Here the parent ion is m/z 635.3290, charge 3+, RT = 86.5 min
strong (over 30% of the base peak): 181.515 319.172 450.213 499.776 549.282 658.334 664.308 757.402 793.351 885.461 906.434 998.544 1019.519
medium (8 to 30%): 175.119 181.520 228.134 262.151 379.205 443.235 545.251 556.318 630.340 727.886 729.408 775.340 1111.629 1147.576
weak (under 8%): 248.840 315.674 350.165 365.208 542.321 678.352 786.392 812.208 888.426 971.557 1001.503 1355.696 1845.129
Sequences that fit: {"MREAGIVQLLEDVMGSR": 0.99}
Modified residues: none
Chemical formula: C79H138N24O26S2
Calculated monoisotopic mass: 1902.9656 Da
Explained intensity: 88%
Backbone bonds with an ion: 12 of 16
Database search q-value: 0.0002
Measured neutral mass: 1902.965 Da
Peak identities:
175.12	y1
228.13	internal VQ
262.15	y2
319.17	y3
379.21	b7++
443.24	b8++
450.21	y4
499.78	b9++
545.25	b5
549.28	y5
556.32	b10++
630.34	a6
658.33	b6
664.31	y6
678.35	b12++
727.89	b13++
729.41	a7
757.40	b7
775.34	y7-H2O
793.35	y7
885.46	b8
888.43	y8-H2O
906.43	y8
998.54	b9
1001.50	y9-H2O
1019.52	y9
1111.63	b10
1147.58	y10
1355.70	b12

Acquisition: The biological source of the sample is Chlamydomonas reinhardtii. Sample conditions: strain: CC-4422 (dhc1b-3, mt+); genotype: dhc1b-3 temperature-sensitive dynein-2 heavy chain mutant; material: cilia; treatment: 34 °C for 10 hours, in situ DSSO cross-linking; medium: Tris-acetate-phosphate (TAP); extract: DSSO cross-linked peptides, size exclusion chromatography fraction; fraction: SEC C4. Cleaved with trypsin. Acquired on Orbitrap Eclipse.